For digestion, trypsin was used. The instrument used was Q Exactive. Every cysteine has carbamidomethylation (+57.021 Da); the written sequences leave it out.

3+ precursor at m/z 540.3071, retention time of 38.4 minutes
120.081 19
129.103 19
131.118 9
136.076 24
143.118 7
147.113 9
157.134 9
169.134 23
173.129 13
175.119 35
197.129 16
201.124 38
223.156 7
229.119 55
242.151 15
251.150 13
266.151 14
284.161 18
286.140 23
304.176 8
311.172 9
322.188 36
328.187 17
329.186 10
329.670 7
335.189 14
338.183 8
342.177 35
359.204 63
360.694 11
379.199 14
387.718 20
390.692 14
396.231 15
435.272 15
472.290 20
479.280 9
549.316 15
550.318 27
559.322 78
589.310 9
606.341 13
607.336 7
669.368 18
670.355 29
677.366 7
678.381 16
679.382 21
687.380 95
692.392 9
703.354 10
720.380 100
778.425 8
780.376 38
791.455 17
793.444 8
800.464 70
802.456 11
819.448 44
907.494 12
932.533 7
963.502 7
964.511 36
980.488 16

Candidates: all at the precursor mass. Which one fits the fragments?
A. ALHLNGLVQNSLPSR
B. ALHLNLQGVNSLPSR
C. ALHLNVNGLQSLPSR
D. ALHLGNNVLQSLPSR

Select D (ALHLGNNVLQSLPSR).

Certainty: 0.99
Peak annotations:
- 157.134: a2
- 173.129: SL-CO internal
- 175.119: y1
- 201.124: SL internal
- 223.156: LH-CO internal
- 242.151: LQ internal
- 251.150: LH internal
- 304.176: b3-H2O
- 322.188: b3
- 335.189: y6-H2O 2+
- 342.177: y3-NH3
- 359.204: y3
- 360.694: b7 2+
- 435.272: b4
- 472.290: y4
- 559.322: y5
- 589.310: b6-NH3
- 606.341: b6
- 669.368: y6-H2O
- 670.355: y6-NH3
- 679.382: b13 2+
- 687.380: y6
- 703.354: b7-NH3
- 720.380: b7
- 791.455: a8
- 800.464: y7
- 819.448: b8
- 932.533: b9